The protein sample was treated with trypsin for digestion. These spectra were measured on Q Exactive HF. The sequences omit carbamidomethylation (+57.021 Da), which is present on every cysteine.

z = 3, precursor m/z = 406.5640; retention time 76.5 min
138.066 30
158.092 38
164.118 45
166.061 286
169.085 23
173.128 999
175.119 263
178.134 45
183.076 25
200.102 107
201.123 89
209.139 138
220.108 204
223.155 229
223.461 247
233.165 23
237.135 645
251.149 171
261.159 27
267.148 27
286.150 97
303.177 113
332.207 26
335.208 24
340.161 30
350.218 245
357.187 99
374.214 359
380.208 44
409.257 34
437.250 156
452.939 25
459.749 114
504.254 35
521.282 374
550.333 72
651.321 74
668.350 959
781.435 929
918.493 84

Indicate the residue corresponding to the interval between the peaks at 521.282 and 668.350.
It works out to 147.068, which fits phenylalanine (F) (residue mass 147.068).

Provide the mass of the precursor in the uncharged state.
1216.670 Da, where the mass equals 3 times (m/z − 1.00728).

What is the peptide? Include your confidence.
SLVHIFFAQR - secure, 99%

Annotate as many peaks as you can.
158.09 y1-NH3; 173.13 a2; 175.12 y1; 200.10 int. AQ; 201.12 b2; 209.14 int. VH-CO; 223.16 int. HI-CO; 233.17 int. IF-CO; 237.14 int. VH; 251.15 int. HI; 261.16 int. IF; 286.15 y2-NH3; 303.18 y2; 350.22 int. LVH; 357.19 y3-NH3; 374.21 y3; 409.26 a4; 437.25 b4; 459.75 y7++; 504.25 y4-NH3; 521.28 y4; 550.33 b5; 651.32 y5-NH3; 668.35 y5; 781.44 y6; 918.49 y7

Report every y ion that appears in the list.
y1, y2, y3, y4, y5, y6 and y7.

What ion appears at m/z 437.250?
Peak at m/z 437.250, assigned b4: the first 4 residues (SLVH), charge 1+.

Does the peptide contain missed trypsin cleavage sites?
It has none.